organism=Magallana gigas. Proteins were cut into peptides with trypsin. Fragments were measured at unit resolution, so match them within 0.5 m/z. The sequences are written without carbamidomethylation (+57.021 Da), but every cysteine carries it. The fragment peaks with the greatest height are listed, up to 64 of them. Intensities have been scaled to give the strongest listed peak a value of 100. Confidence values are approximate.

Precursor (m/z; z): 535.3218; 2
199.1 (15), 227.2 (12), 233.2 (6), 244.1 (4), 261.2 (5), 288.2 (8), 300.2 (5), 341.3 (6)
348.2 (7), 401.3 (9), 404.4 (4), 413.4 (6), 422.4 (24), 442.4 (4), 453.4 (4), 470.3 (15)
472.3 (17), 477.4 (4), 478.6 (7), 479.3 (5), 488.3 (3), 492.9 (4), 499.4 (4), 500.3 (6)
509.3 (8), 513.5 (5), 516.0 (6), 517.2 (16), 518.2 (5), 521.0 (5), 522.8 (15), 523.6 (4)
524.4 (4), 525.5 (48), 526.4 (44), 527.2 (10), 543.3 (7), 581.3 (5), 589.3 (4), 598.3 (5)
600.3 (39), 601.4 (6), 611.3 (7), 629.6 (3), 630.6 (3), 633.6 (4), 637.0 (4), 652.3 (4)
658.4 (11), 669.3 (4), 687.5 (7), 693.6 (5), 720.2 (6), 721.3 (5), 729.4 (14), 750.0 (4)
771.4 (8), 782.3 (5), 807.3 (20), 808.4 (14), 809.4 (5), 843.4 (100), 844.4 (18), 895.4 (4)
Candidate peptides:
* LINEGAALLR (confidence 0.99)
Mods: none | Calculated mass: 1068.6291 Da | Precursor mass error: -0.1 ppm
Assignments: 288.2 (y2) | 401.3 (y3) | 472.3 (y4) | 543.3 (y5) | 600.3 (y6) | 729.4 (y7) | 843.4 (y8) | 422.4 (y8²⁺) | 227.2 (b2) | 341.3 (b3) | 470.3 (b4) | 598.3 (b6) | 669.3 (b7) | 895.4 (b9) | 509.3 (b5-H2O) | 581.3 (b6-NH3) | 652.3 (b7-NH3) | 199.1 (a2) | 601.4 (y6 M+1) | 844.4 (y8 M+1)